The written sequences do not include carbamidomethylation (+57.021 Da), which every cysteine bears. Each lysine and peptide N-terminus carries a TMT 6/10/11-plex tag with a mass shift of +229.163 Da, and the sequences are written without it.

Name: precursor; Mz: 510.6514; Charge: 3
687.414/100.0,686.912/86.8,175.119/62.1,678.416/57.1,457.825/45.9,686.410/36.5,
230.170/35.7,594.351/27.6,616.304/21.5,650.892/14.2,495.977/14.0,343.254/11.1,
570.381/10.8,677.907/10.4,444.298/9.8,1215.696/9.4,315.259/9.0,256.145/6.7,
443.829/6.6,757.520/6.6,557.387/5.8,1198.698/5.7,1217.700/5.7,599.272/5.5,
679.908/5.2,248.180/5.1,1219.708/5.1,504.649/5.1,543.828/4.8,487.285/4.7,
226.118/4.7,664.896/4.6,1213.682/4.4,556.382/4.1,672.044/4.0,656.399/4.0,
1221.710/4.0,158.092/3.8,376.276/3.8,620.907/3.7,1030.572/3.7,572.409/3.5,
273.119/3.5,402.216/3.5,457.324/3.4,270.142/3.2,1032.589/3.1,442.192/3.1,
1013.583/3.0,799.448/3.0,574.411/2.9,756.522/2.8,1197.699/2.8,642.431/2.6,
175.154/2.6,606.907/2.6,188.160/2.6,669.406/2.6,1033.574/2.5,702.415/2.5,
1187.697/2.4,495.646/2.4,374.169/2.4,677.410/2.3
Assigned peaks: 175.119 (y(1) +R), 616.304 (y(5)), 487.285 (y(6)++ +K), 543.828 (y(7)++ +I), 1187.697 (y(8) +T), 594.351 (y(8)++), 343.254 (b(1) +I), 444.298 (b(2) +T), 557.387 (b(3) +I), 457.825 (b(4)++ +K), 570.381 (b(6)++ +PQ), 620.907 (b(7)++ +T), 678.416 (b(8)++ +D), 158.092 (y(1)-NH3), 273.119 (y(2)-NH3), 374.169 (y(3)-NH3), 599.272 (y(5)-NH3), 315.259 (a(1)), 504.649 (prec-H2O+++), 226.118 (PQ internal), 442.192 (PQTD internal), 230.170 (tag ion)
Assignment: ITIKPQTDR
Estimated probability: 0.99
Calculated mass: 1528.9343 Da
Mass error: -1.2 ppm
Share of listed intensity explained: 46%
Backbone bonds with an ion: 7 of 8
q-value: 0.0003
Precursor neutral mass: 1528.932 Da
Stretches of unproven order: P5-Q6

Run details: Species sampled: Arabidopsis thaliana. The digesting enzyme was trypsin. Run on Q Exactive, fragmented with HCD.